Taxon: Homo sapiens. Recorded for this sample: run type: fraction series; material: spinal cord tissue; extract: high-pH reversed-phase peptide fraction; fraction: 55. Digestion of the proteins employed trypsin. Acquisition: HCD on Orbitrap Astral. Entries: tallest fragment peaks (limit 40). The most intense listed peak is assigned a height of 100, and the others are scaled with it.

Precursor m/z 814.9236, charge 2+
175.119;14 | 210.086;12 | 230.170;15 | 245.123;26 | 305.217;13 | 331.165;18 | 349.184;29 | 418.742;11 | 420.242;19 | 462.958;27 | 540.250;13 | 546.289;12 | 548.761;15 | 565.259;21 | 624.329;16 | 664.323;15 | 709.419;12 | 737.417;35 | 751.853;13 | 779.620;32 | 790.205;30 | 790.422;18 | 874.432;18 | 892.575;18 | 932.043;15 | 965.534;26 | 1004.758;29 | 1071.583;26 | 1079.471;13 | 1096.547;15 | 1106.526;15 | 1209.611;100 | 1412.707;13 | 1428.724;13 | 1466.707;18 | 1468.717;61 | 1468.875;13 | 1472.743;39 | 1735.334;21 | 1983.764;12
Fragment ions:
y1	175.119
y3	349.184
y5	565.259
y6	664.323
y11	1209.611
b1	420.242
b3	624.329
b4	737.417
b6	965.534
y2-NH3	245.123
y8-H2O	874.432
a4	709.419
intact tag	305.217
Ranked matches: {"[TMTpro]-DGFLVEVSESSR": "99%"}
Modified residues: a TMTpro tag on the N-terminus
Elemental formula: C64[13C]7H114N16[15N]2O25
Calculated monoisotopic mass: 1627.8378 Da
Intensity explained: 39%
Bond coverage: 7 of 11
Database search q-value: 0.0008
Protein: Active breakpoint cluster region-related protein (ABR, Q12979)
Location: 305-316
Taxon: Homo sapiens
Measured neutral mass: 1627.833 Da
Order not fixed by the main ion series: G2-F3, V5-E6, S8-E9